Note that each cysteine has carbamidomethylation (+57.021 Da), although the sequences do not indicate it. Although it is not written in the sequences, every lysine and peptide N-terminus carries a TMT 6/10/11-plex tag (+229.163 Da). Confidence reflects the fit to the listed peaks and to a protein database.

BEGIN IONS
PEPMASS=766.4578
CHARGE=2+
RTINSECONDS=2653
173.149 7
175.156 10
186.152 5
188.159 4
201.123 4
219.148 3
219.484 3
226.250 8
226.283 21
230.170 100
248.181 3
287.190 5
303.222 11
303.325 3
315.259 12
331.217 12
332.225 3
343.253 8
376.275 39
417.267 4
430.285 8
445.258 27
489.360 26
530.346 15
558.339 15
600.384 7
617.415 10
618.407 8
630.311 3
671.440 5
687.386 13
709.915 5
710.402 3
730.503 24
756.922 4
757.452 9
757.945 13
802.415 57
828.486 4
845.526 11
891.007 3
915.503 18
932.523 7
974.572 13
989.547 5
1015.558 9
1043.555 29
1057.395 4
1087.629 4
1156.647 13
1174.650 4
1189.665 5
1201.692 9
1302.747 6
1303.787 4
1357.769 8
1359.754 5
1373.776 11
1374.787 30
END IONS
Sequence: TNIEDLQIK (confident, 99%)
Elemental formula: C62[13C]8H120N14[15N]2O21
Monoisotopic mass: 1530.9023 Da
Explained intensity: 67%
Cleavages seen: 8 of 8
Precursor neutral mass: 1530.901 Da
Fragment annotation: cleaved tag = 230.170; a1 = 303.222; b1 = 331.217; y1 = 376.275; a2 = 417.267; b2 = 445.258; y2 = 489.360; a3 = 530.346; b3 = 558.339; y3-NH3 = 600.384; y3 = 617.415; b4 = 687.386; y4 = 730.503; precursor-H2O 2+ = 757.452; precursor-NH3 2+ = 757.945; b5 = 802.415; y5 = 845.526; b6 = 915.503; y6 = 974.572; a7 = 1015.558; b7 = 1043.555; b8 = 1156.647; y8 = 1201.692

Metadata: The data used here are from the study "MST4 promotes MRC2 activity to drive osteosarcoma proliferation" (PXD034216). The sample derives from Homo sapiens. Sample conditions: strain: SaOS-2; material: osteosarcoma cells; tmt mix: MST4 overexpression and empty vector control, three replicates each. Enzyme: trypsin. The measurements used Orbitrap Fusion as the mass spectrometer and HCD for fragmentation.